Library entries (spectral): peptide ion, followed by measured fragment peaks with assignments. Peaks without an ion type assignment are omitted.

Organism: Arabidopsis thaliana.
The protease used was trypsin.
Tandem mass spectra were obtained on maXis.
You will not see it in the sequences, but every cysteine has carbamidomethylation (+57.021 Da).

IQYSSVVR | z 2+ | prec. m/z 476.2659
257.161	24	y2-NH3
347.181	70	y6-NH3^2
373.257	34	y3
411.203	19	y7-NH3^2
460.287	42	y4
547.318	100	y5
710.376	99	y6
820.433	23	y7-H2O
838.445	28	y7
Confidence: very strong, 99%